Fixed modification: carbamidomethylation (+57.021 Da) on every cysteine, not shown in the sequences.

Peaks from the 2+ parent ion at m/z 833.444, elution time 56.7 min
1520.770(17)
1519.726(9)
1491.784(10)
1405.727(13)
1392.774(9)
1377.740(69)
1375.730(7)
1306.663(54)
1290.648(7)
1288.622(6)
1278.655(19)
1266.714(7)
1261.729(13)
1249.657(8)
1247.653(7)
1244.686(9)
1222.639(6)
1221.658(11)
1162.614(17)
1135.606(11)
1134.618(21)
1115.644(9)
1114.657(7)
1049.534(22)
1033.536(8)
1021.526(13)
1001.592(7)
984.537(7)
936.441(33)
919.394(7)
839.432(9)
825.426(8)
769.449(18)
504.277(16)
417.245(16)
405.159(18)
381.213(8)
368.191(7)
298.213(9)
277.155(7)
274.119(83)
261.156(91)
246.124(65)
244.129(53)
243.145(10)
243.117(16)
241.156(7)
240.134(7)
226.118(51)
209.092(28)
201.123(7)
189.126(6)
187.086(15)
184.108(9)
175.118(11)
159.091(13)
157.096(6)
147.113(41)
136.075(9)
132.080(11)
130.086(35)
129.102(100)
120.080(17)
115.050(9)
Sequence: SWMFLRDLLSGVNK 99%
Modified residues: none; Molecular formula: C76H120N20O20S; Calculated mass: 1664.8708 Da; Bonds covered: 10 of 13
Explained peaks:
| m/z | ion |
|---|---|
| 147.113 | y1 |
| 261.156 | y2 |
| 417.245 | y4 |
| 504.277 | y5 |
| 1114.657 | y10 |
| 1261.729 | y11 |
| 1392.774 | y12 |
| 274.119 | b2 |
| 405.159 | b3 |
| 936.441 | b7 |
| 1049.534 | b8 |
| 1162.614 | b9 |
| 1249.657 | b10 |
| 1306.663 | b11 |
| 1405.727 | b12 |
| 129.102 | y1-H2O |
| 130.086 | y1-NH3 |
| 243.145 | y2-H2O |
| 244.129 | y2-NH3 |
| 984.537 | y9-NH3 |
| 1244.686 | y11-NH3 |
| 1375.730 | y12-NH3 |
| 246.124 | a2 |
| 1021.526 | a8 |
| 1134.618 | a9 |
| 1377.740 | a12 |
| 157.096 | internal GV |
| 201.123 | internal LS |
| 120.080 | immonium F |
| 159.091 | immonium W |

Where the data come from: Sample details: run type: standard. Ion dissociation was performed by HCD. These are synthetic peptides, not a digest.